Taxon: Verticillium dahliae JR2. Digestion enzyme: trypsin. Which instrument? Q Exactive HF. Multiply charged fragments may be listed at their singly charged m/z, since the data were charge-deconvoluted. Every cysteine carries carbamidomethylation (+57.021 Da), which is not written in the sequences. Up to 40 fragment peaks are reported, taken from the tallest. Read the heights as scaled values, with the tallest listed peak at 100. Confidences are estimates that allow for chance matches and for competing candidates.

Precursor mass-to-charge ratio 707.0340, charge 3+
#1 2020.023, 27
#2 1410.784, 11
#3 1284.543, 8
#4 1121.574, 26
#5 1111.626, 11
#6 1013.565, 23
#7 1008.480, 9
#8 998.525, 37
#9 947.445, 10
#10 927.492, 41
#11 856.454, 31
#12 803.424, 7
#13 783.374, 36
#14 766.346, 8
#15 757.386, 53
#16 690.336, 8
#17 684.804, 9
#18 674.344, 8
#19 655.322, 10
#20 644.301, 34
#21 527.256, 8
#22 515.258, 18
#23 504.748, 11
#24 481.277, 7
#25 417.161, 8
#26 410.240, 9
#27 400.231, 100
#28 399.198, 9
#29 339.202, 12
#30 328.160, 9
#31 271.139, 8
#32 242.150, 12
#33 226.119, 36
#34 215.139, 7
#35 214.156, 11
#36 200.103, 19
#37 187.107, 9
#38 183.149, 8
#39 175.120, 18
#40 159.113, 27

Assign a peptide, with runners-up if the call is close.
AQAQQQQPQLAAVLEDPQR (confidence 99%)

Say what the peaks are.
400.23: y3+
757.39: y6+
927.49: y8+
998.53: y9+
226.12: internal-QP
783.37: b7+
644.30: y5+
856.45: y7+
1121.57: b10+
200.10: b2+
175.12: y1+
515.26: y4+
339.20: internal-PQL
242.15: internal-QL
1111.63: y10+
214.16: internal-QL-CO
655.32: b6+
1008.48: b9+
399.20: b4+
328.16: internal-QAQ
410.24: internal-PQLA
271.14: b3+
766.35: b7-NH3+
527.26: b5+
481.28: internal-PQLAA

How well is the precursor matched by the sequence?
Compared with the calculated m/z (707.0345), the error amounts to -0.8 ppm.